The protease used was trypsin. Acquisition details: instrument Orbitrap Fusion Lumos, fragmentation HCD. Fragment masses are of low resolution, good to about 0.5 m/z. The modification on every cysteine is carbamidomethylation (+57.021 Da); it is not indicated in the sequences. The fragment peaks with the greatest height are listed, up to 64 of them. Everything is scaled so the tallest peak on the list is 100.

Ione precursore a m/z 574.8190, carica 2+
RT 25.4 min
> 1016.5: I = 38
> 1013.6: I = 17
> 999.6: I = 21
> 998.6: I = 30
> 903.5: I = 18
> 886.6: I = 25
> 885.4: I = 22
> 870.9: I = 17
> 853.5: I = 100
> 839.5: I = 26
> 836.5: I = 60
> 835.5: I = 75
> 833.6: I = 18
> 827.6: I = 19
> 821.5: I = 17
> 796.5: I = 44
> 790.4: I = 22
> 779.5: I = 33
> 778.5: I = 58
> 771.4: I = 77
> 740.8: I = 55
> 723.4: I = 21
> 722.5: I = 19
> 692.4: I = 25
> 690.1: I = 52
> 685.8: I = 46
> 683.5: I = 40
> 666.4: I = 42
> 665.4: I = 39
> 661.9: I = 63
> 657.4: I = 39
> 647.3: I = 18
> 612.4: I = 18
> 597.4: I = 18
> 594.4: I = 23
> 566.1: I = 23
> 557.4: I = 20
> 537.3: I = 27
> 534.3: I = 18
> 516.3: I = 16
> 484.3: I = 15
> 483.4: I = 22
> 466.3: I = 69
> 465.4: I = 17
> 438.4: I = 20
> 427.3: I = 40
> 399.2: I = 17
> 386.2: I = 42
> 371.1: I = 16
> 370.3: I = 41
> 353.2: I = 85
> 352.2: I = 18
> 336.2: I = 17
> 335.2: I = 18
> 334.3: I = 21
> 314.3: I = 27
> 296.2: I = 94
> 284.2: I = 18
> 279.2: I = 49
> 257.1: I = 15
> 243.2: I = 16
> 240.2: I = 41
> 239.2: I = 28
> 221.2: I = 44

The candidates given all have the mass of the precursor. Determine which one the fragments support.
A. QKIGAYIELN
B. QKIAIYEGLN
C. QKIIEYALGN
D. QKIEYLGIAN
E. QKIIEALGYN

Option E. Matched ions (b and y): 7 for A, 5 for B, 8 for C, 5 for D and 16 for E.

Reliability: 99%
Assignments: 296.2 is y2; 353.2 is y3; 466.3 is y4; 537.3 is y5; 666.4 is y6; 779.5 is y7; 257.1 is b2; 370.3 is b3; 483.4 is b4; 612.4 is b5; 683.5 is b6; 796.5 is b7; 853.5 is b8; 427.3 is b8²⁺; 1016.5 is b9; 239.2 is b2-H2O; 240.2 is b2-NH3; 352.2 is b3-H2O; 465.4 is b4-H2O; 594.4 is b5-H2O; 665.4 is b6-H2O; 778.5 is b7-H2O; 998.6 is b9-H2O; 566.1 is parent-H2O²⁺